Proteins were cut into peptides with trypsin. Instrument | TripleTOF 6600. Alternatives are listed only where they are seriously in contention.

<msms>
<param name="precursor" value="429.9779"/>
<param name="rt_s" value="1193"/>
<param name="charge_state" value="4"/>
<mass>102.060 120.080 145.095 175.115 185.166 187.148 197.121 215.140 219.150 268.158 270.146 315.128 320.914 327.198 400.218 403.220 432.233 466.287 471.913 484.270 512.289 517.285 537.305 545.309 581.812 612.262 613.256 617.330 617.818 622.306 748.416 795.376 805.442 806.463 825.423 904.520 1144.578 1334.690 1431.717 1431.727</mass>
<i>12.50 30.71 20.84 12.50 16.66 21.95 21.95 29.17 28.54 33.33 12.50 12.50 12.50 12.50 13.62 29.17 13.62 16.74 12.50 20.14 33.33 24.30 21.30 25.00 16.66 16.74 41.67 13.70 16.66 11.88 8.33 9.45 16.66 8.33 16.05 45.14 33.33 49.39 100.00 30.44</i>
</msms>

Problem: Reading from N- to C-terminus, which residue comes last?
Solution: Residue: arginine (R).

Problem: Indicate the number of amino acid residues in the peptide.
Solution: Its length is 16 residues.

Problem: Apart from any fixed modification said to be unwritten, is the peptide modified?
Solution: No, there is none to report.

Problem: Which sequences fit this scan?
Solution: LTAPTAEEVGHVTHVR
Match probability: 99%

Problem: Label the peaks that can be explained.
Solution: 187.148 (a2+) | 215.140 (b2+) | 270.146 (int TAP) | 403.220 (y7++) | 484.270 (b5+) | 512.289 (y4+) | 517.285 (y9++) | 537.305 (b6-H2O+) | 581.812 (y10++) | 617.330 (y11++) | 748.416 (y6+) | 795.376 (b8-H2O+) | 805.442 (y7+) | 904.520 (y8+) | 1144.578 (y10-H2O+) | 1334.690 (y12+) | 1431.727 (y13+)

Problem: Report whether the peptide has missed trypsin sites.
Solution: Missed cleavages: none.

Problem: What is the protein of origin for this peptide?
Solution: J domain-containing protein (T265_06485, A0A074ZKD0), residues 186 to 201 (other genes whose proteins hold it: 1).

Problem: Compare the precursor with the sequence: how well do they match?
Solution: Since the calculated m/z is 429.9811, the error works out to -7.6 ppm.